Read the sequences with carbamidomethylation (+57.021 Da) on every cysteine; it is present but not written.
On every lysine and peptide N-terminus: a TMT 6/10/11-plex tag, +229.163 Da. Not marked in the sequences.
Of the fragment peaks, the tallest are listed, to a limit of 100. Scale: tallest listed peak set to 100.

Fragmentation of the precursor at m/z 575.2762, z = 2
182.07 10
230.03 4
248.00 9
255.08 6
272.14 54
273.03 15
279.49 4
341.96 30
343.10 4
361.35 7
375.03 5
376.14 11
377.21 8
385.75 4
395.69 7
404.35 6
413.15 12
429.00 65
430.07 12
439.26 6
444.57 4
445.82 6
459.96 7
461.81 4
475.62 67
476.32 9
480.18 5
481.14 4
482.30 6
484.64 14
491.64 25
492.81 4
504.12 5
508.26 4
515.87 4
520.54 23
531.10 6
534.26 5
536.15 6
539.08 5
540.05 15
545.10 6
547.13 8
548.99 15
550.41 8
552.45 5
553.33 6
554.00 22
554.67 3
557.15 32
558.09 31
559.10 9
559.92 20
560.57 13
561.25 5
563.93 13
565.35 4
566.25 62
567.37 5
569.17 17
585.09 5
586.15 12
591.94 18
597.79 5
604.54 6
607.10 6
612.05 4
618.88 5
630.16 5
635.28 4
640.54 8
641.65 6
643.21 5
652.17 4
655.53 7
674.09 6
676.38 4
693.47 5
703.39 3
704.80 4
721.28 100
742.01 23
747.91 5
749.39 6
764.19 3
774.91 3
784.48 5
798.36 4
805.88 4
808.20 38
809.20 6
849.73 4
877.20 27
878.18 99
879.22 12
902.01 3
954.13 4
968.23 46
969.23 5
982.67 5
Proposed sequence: SQLYSCY
Conf.: 85%
Other contenders: something else, 15%
Modified residues: only the fixed ones
Calculated mass: 1148.5375 Da
Cleavages seen: 4 of 6
Taxon: Mus musculus
Measured neutral mass: 1148.538 Da
Residues whose order the peaks leave open: S1-L3
Ion assignments: 182.07 y1, 341.96 y2, 429.00 y3, 430.07 y3+i, 540.05 b3-18, 566.25 parent-18^2, 591.94 y4, 721.28 b4, 808.20 b5, 809.20 b5+i, 968.23 b6, 969.23 b6+i

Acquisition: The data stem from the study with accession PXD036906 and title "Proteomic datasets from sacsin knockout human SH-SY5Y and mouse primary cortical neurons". Organism: Mus musculus. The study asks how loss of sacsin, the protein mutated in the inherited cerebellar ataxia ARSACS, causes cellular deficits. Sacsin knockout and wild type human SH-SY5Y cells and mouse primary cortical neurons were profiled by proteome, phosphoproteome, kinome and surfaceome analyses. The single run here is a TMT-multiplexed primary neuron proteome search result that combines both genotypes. Peptides were produced with trypsin as the protease. The fragmentation method was CID. Fragment m/z values are accurate only to about 0.5.